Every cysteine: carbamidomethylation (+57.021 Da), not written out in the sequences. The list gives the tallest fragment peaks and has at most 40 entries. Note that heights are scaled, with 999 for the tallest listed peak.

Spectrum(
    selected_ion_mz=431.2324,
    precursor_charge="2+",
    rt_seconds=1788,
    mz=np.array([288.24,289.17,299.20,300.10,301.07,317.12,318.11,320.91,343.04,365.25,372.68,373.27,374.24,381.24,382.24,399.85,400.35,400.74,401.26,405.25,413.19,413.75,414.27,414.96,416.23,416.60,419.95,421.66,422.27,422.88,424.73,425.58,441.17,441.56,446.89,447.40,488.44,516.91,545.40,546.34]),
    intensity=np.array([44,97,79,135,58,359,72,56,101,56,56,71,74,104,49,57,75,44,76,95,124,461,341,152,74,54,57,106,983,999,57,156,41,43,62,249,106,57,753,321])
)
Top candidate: NW(+15.99)GSLLR
Est. probability: 55%
Precursor neutral mass: 860.450 Da
Peaks accounted for: 422.27 = p-H2O^2+ | 545.40 = y5 | 317.12 = b2 | 546.34 = y5 M+1 | 300.10 = b2-NH3 | 488.44 = y4 | 289.17 = a2 | 299.20 = b2-H2O | 401.26 = y3 | 288.24 = y2

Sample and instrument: Taxon: Homo sapiens. Sample conditions: material: DGCR8 protein gel band; genotype: coilin knockdown; extract: in-gel tryptic digest. The digesting enzyme was trypsin. These are CID spectra acquired on Orbitrap Fusion. Low-resolution MS/MS; allow 0.5 m/z on fragment masses.